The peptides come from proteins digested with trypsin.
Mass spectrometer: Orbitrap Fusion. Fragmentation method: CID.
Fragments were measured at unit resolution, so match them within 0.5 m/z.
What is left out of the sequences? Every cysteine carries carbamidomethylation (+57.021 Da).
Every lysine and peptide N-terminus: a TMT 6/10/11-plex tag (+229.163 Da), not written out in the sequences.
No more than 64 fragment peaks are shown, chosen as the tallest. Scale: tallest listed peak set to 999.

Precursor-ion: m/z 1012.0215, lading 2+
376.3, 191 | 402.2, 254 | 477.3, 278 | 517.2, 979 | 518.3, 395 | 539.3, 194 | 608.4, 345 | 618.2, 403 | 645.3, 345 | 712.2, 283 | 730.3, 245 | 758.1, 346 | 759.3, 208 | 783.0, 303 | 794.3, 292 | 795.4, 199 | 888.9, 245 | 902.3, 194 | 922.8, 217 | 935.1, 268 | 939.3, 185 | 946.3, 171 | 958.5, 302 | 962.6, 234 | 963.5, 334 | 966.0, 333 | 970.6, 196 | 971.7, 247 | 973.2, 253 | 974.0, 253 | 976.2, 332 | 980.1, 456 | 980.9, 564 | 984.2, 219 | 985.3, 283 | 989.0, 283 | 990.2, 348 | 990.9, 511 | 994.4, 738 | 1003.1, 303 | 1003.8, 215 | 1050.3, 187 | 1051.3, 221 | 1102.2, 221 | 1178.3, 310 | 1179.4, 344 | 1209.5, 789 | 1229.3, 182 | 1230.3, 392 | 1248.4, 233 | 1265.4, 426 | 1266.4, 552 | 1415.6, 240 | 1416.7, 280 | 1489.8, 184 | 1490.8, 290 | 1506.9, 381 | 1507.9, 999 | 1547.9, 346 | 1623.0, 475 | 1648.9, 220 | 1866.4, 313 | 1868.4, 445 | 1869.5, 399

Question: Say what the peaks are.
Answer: 376.3 [y1 +K] | 477.3 [y2 +T] | 608.4 [y3 +M] | 794.3 [y4 +W] | 1050.3 [y6 +QQ] | 1178.3 [y8 +GA] | 1265.4 [y9 +S] | 1506.9 [y11 +QL] | 402.2 [b2 +GD] | 517.2 [b3 +D] | 645.3 [b4 +Q] | 758.1 [b5 +L] | 902.3 [b7 +SG] | 973.2 [b8 +A] | 1415.6 [b11 +QQW] | 1489.8 [y11-NH3] | 730.3 [a5] | 1003.1 [prec-H2O 2+] | 518.3 [b3 isotope] | 759.3 [b5 isotope]

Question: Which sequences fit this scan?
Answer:
* GDDQLSGAQQWMTK: near certain, 99%

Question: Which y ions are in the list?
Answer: y1, y2, y3, y4, y6, y8, y9 and y11.